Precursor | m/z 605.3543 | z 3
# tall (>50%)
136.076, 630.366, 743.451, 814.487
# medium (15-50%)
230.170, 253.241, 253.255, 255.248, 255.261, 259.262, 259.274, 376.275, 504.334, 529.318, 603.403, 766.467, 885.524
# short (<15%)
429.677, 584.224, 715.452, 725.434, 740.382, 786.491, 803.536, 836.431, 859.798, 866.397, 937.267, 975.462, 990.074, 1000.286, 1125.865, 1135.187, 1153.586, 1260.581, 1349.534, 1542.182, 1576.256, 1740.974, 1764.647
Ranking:
1. (tmt)-ALDTLAAYYVQK(tmt), 0.99
Modifications: a TMT 6/10/11-plex tag on the N-terminus and a TMT 6/10/11-plex tag on K12 | Formula: C79[13C]8H138N16[15N]2O23 | Error: +1.1 ppm | Bond coverage: 9 of 11 | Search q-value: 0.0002 | Protein: RNA polymerase-associated protein CTR9 (MGAL_10B093500, A0A8B6HP61) | Residues the ladder does not order: A1-D3
Annotation: 136.076 (immonium Y), 630.366 (b4), 814.487 (b6), 743.451 (b5), 504.334 (y2), 230.170 (whole tag), 376.275 (y1), 885.524 (b7), 529.318 (b3), 603.403 (y3), 766.467 (y4), 715.452 (a5), 786.491 (a6), 725.434 (b5-H2O)

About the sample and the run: Species: Mytilus galloprovincialis. Sample details: material: oocytes; multiplexed conditions: seawater control, DMSO 1.5 M, ethylene glycol 1.5 M, each cryoprotectant with flash freezing or monitored slow freezing; fraction: 6. Proteins were cut into peptides with trypsin. Measured on LTQ Orbitrap Elite.